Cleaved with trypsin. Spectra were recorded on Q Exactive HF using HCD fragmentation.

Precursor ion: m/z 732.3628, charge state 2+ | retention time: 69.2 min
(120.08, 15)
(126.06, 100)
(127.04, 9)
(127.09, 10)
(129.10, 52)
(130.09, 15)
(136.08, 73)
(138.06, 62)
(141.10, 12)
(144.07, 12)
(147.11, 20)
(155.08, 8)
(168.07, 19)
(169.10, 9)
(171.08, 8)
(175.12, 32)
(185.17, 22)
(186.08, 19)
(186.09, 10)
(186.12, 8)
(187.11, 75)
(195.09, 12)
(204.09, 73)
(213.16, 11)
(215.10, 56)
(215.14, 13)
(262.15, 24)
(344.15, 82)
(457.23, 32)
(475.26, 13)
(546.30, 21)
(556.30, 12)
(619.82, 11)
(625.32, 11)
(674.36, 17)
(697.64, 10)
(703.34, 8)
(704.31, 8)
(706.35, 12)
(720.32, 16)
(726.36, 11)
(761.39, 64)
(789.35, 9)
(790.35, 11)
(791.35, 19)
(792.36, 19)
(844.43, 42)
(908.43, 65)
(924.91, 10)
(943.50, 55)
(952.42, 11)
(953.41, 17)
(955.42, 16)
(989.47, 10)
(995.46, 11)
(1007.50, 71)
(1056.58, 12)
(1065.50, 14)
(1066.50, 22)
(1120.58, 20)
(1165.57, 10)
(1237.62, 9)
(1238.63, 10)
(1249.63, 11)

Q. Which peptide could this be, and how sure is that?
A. DVEIVM(ox)SQANVSR [0.99]

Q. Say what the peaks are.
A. y1 = 175.12, int(IV-28) = 185.17, int(AN) = 186.09, a2 = 187.11, int(IV) = 213.16, b2 = 215.10, y2 = 262.15, b3 = 344.15, b4 = 457.23, y4 = 475.26, y5 = 546.30, b5 = 556.30, y11^2 = 625.32, y6 = 674.36, b6 = 703.34, y7 = 761.39, y8-64 = 844.43, y8 = 908.43, y9-64 = 943.50, b9 = 989.47, y9 = 1007.50, y10-64 = 1056.58, y10 = 1120.58, y11 = 1249.63

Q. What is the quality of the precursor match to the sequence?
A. The calculated m/z is 732.3616, so the error is +1.7 ppm.

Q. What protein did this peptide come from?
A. Nascent polypeptide associated complex protein alpha subunit (732899, Q1HQ81), residues 176 to 188.

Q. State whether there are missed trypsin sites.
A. Count: 0.

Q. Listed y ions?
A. y1, y2, y4, y5, y6, y7, y8, y9, y10 and y11.